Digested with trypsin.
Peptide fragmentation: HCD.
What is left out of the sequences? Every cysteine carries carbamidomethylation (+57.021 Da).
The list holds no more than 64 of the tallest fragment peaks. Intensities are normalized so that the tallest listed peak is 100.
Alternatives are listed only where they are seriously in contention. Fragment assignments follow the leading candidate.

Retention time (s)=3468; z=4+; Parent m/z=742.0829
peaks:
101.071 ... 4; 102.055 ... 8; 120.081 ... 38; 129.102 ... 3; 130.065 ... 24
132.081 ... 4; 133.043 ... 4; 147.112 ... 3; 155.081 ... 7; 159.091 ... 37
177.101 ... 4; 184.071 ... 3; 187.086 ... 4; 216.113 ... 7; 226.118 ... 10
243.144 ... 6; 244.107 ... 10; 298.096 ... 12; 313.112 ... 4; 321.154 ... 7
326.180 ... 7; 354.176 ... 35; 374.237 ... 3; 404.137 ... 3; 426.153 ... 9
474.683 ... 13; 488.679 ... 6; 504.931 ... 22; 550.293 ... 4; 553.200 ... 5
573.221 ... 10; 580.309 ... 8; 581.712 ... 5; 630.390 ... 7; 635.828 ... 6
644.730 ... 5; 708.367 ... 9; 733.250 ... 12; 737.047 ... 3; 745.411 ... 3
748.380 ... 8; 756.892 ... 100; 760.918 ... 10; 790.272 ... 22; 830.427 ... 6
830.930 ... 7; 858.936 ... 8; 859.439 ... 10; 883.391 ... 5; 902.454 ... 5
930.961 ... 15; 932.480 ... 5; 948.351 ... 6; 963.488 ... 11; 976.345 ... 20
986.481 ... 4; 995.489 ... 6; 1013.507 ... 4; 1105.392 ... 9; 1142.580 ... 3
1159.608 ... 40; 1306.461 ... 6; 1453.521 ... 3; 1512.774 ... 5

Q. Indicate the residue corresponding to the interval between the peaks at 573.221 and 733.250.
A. A gap of 160.029 fits cysteine (C) with carbamidomethylation, residue mass 160.031.

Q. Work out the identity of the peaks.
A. 147.112 y1; 374.237 y3; 630.390 y5; 745.411 y6; 963.488 y8; 1159.608 y10; 580.309 y10(2+); 708.367 y13(2+); 1512.774 y14; 756.892 y14(2+); 504.931 y14(3+); 830.427 y15(2+); 858.936 y16(2+); 902.454 y17(2+); 930.961 y18(2+); 995.489 y19(2+); 298.096 b2; 426.153 b3; 573.221 b4; 733.250 b5; 790.272 b6; 976.345 b7; 488.679 b7(2+); 1105.392 b8; 553.200 b8(2+); 581.712 b9(2+); 1306.461 b11; 1453.521 b12; 129.102 y1-18; 1142.580 y10-17; 635.828 y11-17(2+); 748.380 y14-17(2+); 986.481 y19-18(2+); 644.730 b11-18(2+); 133.043 a1; 948.351 a7; 155.081 internal PG; 216.113 internal GW-28; 226.118 internal QP; 244.107 internal GW; 354.176 internal PGAQ; 404.137 internal CGW; 550.293 internal PGAQPV; 101.071 imm. Q; 102.055 imm. E; 120.081 imm. F; 159.091 imm. W; 830.930 y15(2+) 13C; 859.439 y16(2+) 13C

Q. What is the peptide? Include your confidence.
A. CHQFCGWEGSGFPGAQPVSMDKQNIK
Chance of being right: 0.99

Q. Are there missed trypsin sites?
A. It contains 1, located after K22.

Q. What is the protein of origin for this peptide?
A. mRNA-capping enzyme (RNGTT, O60942), residues 257 to 282.